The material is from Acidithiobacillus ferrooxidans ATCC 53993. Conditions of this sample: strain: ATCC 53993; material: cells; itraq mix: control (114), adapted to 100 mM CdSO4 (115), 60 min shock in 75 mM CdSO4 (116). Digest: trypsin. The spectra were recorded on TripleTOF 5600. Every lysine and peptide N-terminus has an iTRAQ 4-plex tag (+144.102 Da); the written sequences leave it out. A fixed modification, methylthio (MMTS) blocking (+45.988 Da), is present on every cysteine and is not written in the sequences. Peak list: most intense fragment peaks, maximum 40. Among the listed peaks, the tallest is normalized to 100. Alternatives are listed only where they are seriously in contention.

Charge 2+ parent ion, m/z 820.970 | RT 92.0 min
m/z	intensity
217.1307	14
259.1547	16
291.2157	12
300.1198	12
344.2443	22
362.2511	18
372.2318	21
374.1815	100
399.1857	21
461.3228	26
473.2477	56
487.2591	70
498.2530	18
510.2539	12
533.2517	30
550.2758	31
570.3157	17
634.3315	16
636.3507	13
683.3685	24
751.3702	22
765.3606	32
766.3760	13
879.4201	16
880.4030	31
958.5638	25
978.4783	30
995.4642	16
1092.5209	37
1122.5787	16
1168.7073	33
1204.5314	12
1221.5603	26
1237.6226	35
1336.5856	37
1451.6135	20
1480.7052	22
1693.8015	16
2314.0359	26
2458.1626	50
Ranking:
1. GGDVPLPSDVVVAK, probability 99%
Elemental formula: C68[13C]6H125N17[15N]2O22
Explained intensity: 35%
Bond coverage: 7 of 13
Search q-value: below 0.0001
From protein: Phosphoglycerate kinase (pgk, B5ERJ0)
Location: 259-272
Fragment ions: 259.1547 -> b2; 291.2157 -> y1; 300.1198 -> int. PSD; 344.2443 -> y2-H2O; 362.2511 -> y2; 374.1815 -> b3; 399.1857 -> int. PSDV; 461.3228 -> y3; 473.2477 -> b4; 498.2530 -> int. PSDVV; 510.2539 -> int. PLPSD; 958.5638 -> y8; 1168.7073 -> y10